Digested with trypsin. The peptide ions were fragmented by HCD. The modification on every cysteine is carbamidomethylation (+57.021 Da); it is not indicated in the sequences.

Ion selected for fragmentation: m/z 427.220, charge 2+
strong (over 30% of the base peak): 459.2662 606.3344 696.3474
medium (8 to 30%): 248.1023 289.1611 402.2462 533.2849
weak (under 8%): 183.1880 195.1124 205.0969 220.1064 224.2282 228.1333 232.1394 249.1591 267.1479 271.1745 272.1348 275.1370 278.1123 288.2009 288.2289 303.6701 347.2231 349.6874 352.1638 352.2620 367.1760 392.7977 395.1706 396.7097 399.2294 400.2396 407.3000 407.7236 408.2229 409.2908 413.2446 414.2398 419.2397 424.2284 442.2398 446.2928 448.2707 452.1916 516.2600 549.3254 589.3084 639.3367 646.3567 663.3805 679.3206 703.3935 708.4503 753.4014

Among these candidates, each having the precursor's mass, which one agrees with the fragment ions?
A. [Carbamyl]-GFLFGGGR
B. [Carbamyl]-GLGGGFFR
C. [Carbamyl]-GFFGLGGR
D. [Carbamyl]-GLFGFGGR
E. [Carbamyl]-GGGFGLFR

Pick C, [Carbamyl]-GFFGLGGR. Matched b and y ions stand at 7 for A, 2 for B, 11 for C, 4 for D and 2 for E.

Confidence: confident
Fragment ions:
205.10	int(FG)
220.11	a(2)
228.13	int(GLG)
232.14	y(2)
248.10	b(2)
272.13	y(3)-17
289.16	y(3)
303.67	y(6)^2+
352.16	int(FFG)
367.18	a(3)
395.17	b(3)
402.25	y(4)
442.24	y(5)-17
452.19	b(4)
459.27	y(5)
589.31	y(6)-17
606.33	y(6)
679.32	b(7)
753.40	y(7)